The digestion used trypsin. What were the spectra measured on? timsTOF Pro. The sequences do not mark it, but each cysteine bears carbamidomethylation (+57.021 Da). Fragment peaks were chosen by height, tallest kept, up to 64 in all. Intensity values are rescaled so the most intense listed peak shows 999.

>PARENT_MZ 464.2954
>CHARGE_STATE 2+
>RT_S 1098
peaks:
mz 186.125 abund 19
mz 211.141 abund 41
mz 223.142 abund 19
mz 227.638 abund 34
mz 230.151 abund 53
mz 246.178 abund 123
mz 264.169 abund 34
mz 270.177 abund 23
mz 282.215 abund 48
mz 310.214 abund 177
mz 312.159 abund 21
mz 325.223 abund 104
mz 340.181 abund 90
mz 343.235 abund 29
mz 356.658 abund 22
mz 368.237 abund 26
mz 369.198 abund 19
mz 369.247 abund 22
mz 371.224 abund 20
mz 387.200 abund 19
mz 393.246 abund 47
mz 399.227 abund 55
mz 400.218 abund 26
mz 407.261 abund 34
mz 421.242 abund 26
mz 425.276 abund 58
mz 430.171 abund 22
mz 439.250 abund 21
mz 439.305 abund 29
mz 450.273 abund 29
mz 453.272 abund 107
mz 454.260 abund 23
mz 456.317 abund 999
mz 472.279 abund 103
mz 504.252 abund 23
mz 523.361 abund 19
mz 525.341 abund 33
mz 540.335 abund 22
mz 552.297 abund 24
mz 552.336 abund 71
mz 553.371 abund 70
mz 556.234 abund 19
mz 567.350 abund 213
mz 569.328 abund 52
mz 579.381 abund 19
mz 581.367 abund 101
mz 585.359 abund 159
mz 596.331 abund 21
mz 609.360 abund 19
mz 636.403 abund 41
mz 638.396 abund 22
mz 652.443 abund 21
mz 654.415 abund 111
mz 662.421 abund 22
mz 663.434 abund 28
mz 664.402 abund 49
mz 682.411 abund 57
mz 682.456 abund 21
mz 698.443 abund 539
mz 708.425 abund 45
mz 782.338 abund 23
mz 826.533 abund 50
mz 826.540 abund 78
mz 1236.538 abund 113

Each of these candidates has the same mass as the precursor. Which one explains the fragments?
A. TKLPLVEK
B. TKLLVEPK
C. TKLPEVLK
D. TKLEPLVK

D
Count of matched b and y ions: 7 for A, 7 for B, 6 for C and 10 for D.

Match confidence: 0.99
Peak annotations: {"b4-H2O 2+": 227.638, "b2": 230.151, "y2": 246.178, "int(PLV)": 310.214, "b3-H2O": 325.223, "b3": 343.235, "int(LEPL)": 453.272, "b4-H2O": 454.260, "y4": 456.317, "b4": 472.279, "b5-NH3": 552.297, "y5-H2O": 567.350, "b5": 569.328, "y5": 585.359, "a6": 654.415, "b6-H2O": 664.402, "b6": 682.411, "y6": 698.443, "y7": 826.540}